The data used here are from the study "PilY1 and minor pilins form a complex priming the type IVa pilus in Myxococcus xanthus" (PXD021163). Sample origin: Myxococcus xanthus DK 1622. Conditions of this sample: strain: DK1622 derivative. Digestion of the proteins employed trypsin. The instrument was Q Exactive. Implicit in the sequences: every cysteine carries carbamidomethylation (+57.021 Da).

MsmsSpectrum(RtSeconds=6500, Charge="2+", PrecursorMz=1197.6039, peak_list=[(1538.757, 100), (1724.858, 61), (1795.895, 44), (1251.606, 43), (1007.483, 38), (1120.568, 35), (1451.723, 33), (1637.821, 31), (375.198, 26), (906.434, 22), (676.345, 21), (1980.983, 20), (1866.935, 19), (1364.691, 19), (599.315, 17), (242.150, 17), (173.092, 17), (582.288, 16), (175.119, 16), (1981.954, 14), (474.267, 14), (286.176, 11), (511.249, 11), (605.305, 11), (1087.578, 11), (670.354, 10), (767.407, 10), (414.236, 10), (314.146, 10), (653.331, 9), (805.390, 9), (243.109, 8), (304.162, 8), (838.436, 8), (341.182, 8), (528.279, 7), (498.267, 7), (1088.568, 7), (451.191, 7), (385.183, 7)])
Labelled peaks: y1 +R = 175.12, y2 +E = 304.16, y3 +A = 375.20, y4 +V = 474.27, y5 +M = 605.31, y6 +A = 676.35, y7 +E = 805.39, y8 +T = 906.43, y9 +T = 1007.48, y10 +L = 1120.57, y11 +M = 1251.61, y12 +L = 1364.69, y13 +S = 1451.72, y14 +S = 1538.76, y15 +V = 1637.82, y16 +S = 1724.86, y17 +A = 1795.90, y18 +A = 1866.94, y19 +N = 1980.98, b2 +TA = 173.09, b3 +L = 286.18, b4 +Q = 414.24, b5 +N = 528.28, b6 +A = 599.32, b7 +A = 670.35, b5-NH3 = 511.25, b6-NH3 = 582.29, b7-NH3 = 653.33, b9-H2O = 838.44, int LQ = 242.15, int QN = 243.11, int QNA = 314.15, int QNAA = 385.18
What it could be: {"TALQNAASVSSLMLTTEAMVAER": "99%"}
Mods: none
Formula: C99H172N28O36S2
Calculated mass: 2393.1930 Da
Precursor error: +0.1 ppm
Matched intensity: 92%
Backbone bonds with an ion: 21 of 22
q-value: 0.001
Species: Myxococcus xanthus
Observed mass: 2393.193 Da